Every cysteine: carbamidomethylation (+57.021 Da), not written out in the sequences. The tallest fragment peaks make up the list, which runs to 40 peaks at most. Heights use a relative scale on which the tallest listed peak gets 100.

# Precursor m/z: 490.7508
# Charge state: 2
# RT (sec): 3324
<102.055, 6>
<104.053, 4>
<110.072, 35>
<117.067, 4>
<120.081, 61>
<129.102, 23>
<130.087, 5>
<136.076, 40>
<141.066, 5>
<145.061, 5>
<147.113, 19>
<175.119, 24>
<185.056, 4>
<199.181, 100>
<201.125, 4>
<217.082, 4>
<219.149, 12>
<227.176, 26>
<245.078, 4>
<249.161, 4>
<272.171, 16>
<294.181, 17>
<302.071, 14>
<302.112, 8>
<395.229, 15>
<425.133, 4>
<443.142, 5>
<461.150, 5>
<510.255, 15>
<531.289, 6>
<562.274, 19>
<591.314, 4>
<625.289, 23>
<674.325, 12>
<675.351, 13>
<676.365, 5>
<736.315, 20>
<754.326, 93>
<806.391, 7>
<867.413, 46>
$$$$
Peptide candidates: {"LLEDDTFK": "confident"}
Mods: none
Mass error: +0.8 ppm
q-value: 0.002
Observed mass: 979.487 Da
Order not fixed by the main ion series: none
Assignments: 147.113 = y1+, 294.181 = y2+, 395.229 = y3+, 510.255 = y4+, 625.289 = y5+, 754.326 = y6+, 867.413 = y7+, 227.176 = b2+, 129.102 = y1-H2O+, 130.087 = y1-NH3+, 736.315 = y6-H2O+, 199.181 = a2+, 217.082 = internal DT, 245.078 = internal ED, 461.150 = internal EDDT, 102.055 = imm. E, 120.081 = imm. F

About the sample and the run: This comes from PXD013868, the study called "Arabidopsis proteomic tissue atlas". Biological source: Arabidopsis thaliana. The sample: strain: Columbia-0; genotype: wild type. Proteolysis: trypsin. Mass spectrometer Q Exactive HF, fragmentation HCD.